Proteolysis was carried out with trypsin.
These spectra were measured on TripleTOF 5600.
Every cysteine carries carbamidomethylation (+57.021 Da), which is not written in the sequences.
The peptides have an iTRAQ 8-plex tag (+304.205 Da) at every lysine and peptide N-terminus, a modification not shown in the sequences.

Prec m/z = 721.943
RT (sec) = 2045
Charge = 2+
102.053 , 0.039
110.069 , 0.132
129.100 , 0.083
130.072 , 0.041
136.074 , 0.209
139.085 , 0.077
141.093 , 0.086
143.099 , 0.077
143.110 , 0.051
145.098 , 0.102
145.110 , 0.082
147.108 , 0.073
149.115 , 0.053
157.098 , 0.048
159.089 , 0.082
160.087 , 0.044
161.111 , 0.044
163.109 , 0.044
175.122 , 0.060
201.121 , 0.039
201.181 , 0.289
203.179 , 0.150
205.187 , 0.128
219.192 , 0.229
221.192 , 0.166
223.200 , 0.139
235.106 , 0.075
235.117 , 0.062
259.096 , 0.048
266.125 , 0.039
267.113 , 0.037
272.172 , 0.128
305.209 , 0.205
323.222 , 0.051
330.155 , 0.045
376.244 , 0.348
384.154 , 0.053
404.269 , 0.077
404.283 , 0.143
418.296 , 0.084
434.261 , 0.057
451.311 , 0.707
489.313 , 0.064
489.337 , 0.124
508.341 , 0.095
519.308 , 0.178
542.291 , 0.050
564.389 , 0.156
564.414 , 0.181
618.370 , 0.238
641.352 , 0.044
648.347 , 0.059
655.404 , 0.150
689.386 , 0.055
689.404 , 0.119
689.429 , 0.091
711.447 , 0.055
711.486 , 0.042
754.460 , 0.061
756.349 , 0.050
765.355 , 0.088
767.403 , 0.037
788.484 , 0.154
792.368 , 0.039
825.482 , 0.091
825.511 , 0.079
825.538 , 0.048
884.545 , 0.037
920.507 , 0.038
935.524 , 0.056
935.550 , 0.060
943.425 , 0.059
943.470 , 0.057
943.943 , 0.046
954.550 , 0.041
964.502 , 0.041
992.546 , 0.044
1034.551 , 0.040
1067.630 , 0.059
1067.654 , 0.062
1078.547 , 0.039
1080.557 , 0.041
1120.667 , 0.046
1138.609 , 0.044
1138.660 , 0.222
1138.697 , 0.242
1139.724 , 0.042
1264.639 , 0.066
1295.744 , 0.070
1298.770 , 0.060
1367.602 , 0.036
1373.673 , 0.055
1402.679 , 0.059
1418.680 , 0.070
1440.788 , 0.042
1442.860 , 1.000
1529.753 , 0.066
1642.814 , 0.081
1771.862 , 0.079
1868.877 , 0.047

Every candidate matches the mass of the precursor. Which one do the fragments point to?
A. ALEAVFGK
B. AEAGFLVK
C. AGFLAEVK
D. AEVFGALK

Candidate A, ALEAVFGK.

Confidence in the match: 99%
Identified fragments: 451.311 -> y1; 508.341 -> y2; 655.404 -> y3; 754.460 -> y4; 825.511 -> y5; 954.550 -> y6; 1067.630 -> y7; 376.244 -> b1; 489.337 -> b2; 618.370 -> b3; 689.404 -> b4; 788.484 -> b5; 935.550 -> b6; 992.546 -> b7; 102.053 -> immonium E; 305.209 -> tag ion